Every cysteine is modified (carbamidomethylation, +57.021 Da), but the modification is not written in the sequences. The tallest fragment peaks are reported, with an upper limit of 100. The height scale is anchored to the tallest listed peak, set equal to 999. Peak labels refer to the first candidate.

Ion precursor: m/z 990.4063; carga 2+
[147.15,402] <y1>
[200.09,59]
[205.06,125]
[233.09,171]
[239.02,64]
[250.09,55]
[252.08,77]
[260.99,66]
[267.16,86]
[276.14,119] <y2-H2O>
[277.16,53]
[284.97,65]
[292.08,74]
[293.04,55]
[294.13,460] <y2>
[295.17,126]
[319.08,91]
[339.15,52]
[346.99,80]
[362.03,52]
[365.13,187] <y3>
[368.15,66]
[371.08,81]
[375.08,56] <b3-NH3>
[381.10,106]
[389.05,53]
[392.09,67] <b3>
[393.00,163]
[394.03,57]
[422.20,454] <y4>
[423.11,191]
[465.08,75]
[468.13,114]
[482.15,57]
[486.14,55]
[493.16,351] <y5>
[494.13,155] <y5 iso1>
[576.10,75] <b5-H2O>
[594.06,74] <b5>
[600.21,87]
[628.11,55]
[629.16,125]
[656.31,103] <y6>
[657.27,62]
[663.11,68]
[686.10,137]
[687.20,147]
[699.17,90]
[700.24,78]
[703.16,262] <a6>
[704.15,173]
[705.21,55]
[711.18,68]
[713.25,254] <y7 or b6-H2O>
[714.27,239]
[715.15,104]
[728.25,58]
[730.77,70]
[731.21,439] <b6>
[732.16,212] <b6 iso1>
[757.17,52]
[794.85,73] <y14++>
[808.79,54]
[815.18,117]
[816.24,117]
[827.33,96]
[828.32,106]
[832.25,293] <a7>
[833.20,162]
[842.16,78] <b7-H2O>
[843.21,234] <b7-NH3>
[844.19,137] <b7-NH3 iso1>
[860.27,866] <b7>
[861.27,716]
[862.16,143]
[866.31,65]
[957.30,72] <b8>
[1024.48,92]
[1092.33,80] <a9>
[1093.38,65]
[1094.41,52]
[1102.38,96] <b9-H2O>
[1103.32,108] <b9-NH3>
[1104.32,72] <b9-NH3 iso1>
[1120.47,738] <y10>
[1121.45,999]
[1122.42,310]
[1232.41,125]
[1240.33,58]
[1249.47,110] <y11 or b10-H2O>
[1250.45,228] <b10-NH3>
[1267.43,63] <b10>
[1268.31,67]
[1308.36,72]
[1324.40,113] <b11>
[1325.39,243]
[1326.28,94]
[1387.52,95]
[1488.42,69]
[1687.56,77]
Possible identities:
1. CACSN[Deamidated]HEPYFGYAGAFK, 65%
2. something unlisted, 35%

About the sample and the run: Proteins were subjected to digestion with trypsin. The fragmentation method was HCD. Fragment m/z values are accurate only to about 0.5.